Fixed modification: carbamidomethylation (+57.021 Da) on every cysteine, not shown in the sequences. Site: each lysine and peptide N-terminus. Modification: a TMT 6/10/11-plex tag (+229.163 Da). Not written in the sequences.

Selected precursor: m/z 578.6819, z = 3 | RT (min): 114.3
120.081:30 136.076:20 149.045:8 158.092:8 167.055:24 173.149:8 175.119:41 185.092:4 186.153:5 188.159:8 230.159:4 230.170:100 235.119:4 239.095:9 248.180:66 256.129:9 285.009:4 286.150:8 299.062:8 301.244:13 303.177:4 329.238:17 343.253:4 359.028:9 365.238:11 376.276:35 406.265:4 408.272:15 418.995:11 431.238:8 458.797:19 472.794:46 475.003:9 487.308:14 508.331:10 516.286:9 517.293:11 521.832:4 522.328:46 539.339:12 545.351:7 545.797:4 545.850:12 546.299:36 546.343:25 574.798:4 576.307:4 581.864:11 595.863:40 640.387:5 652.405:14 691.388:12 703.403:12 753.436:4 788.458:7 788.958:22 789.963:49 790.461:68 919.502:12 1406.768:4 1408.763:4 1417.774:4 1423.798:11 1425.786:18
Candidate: VKEEVFIQQR
Match confidence: 0.99
PTMs: only the fixed ones | Formula: C73[13C]8H134N18[15N]2O21 | Error: -0.2 ppm | Cleavages seen: 8 of 9 | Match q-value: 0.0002 | Order taken from the database: K2-E3
Interpreted peaks: y1 (175.119), y2 (303.177), y3 (431.238), y5 (691.388), y6 (790.461), y7 (919.502), y9 2+ (703.403), b1 (329.238), b3 2+ (408.272), b4 2+ (472.794), b5 2+ (522.328), b6 2+ (595.863), b7 2+ (652.405), y1-NH3 (158.092), y2-NH3 (286.150), a1 (301.244), immonium F (120.081), cleaved tag (230.170)

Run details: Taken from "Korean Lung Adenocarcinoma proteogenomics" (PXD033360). Organism(s): Homo sapiens. Experimental condition: material: lung tissue; clinical group: never-smoker lung adenocarcinoma without EGFR or ALK alteration; extract: tryptic peptides, high-pH reversed-phase fraction, global proteome; fraction: 4. Enzyme: trypsin. Instrument used: Q Exactive. Fragmentation used: HCD.